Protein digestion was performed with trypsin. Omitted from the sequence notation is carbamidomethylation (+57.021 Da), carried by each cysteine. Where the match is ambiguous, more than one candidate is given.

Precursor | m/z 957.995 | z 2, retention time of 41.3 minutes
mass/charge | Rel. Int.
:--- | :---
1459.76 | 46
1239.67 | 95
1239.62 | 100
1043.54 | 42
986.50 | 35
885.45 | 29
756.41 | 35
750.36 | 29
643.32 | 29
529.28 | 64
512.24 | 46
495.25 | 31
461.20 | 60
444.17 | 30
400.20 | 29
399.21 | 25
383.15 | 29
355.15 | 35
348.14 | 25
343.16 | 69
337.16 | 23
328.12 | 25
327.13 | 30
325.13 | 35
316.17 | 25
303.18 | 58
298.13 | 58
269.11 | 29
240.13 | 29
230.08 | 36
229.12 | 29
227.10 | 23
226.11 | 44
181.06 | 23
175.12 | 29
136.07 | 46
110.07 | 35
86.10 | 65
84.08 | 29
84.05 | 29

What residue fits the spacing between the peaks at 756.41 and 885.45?
Observed 129.04, residue mass 129.04, matched to glutamate (E).

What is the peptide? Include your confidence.
LNDLGYPVGTELNPEQR
Reliability: almost certain, 99%

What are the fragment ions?
1239.62 y11
343.16 b3
86.10 imm. L/I
529.28 y4
303.18 y2
512.24 y4-NH3
1459.76 y13
1043.54 y9
756.41 y6
986.50 y8
495.25 b5-H2O
885.45 y7
175.12 y1
229.12 internal-DL
643.32 y5
227.10 internal-PE

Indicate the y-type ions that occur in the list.
y1, y2, y4, y5, y6, y7, y8, y9, y11 and y13.